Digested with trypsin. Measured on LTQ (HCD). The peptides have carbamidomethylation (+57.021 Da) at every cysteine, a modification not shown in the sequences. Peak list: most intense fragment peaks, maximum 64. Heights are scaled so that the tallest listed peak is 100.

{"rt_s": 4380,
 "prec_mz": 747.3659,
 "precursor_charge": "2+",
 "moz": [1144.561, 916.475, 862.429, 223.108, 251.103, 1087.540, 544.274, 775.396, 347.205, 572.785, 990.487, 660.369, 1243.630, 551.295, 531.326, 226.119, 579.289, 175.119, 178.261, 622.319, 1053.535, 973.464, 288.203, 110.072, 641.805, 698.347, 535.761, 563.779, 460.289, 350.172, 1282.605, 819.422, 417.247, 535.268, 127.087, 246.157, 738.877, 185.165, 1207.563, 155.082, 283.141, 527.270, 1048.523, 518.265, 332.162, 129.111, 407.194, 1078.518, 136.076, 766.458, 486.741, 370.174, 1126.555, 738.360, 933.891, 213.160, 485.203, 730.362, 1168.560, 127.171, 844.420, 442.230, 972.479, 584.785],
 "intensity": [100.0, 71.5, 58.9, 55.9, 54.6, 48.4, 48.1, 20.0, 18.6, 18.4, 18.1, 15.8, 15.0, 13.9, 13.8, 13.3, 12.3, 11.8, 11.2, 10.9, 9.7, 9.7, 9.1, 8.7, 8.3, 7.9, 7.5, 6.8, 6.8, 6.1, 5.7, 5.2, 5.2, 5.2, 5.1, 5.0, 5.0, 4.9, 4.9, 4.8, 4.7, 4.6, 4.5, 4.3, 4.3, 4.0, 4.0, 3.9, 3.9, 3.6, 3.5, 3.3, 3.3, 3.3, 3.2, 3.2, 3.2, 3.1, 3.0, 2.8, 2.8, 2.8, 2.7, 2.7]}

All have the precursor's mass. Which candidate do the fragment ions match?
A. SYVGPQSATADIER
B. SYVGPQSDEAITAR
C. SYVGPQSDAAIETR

B fits best. b and y ion matches: 14 for A, 18 for B and 14 for C.

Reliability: 0.99
Annotation:
ion	m/z
GP-CO internal	127.087
Imm-Y	136.076
GP internal	155.082
y1	175.119
a2	223.108
PQ internal	226.119
y2	246.157
b2	251.103
GPQ internal	283.141
b3-H2O	332.162
y3	347.205
b3	350.172
GPQS internal	370.174
b4	407.194
y4	460.289
y9-H2O++	486.741
y5	531.326
y10-H2O++	535.268
y10-NH3++	535.761
y10++	544.274
y11-H2O++	563.779
y11++	572.785
y12++	622.319
y6	660.369
prec-H2O++	738.360
y7	775.396
y8-H2O	844.420
y8	862.429
y9-H2O	972.479
y9-NH3	973.464
y9	990.487
y10	1087.540
y11-H2O	1126.555
y11	1144.561
y12	1243.630
Further peaks fit a co-eluting peptide: VLNDHPSVTDELR (2+, m/z 747.88): b2 213.160, y2 288.203, y3 417.247, b4 442.230, b5 579.289, y7 819.422, y8 916.475, y9 1053.535, b10 1078.518, y10 1168.560, b11 1207.563, y11 1282.605